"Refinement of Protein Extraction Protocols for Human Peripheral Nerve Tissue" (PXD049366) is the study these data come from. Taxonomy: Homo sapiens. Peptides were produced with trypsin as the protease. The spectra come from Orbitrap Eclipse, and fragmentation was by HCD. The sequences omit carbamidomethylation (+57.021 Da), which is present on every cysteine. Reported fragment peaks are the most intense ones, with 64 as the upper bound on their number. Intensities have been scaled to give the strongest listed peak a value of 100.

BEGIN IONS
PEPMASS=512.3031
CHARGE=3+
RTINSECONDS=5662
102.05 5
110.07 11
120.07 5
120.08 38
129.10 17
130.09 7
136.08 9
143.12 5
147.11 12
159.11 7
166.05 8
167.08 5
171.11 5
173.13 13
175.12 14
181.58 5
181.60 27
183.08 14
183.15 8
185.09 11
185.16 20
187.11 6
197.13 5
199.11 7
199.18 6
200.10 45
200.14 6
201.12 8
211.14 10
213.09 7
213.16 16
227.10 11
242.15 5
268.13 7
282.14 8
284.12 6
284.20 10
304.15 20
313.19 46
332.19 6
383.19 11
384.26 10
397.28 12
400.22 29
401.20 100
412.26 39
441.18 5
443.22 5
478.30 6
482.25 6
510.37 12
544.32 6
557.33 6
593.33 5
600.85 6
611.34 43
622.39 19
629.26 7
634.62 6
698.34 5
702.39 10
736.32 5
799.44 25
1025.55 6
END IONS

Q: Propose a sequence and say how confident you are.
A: LVALIPEPSAQQLR (confident, 99%)

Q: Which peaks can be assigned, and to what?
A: immonium E at 102.05, y1 at 175.12, a2 at 185.16, b2 at 213.16, b3 at 284.20, b4 at 397.28, y7++ at 400.22, b5 at 510.37, y4 at 544.32, y6 at 702.39, y7 at 799.44, y9 at 1025.55

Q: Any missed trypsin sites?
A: None.

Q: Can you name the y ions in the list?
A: y1, y4, y6, y7 and y9.

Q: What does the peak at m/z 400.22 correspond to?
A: The ion y7++ accounts for m/z 400.22: the last 7 residues (PSAQQLR), charge 2+.

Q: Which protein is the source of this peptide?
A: Apolipoprotein B-100 (APOB, P04114), residues 414 to 427.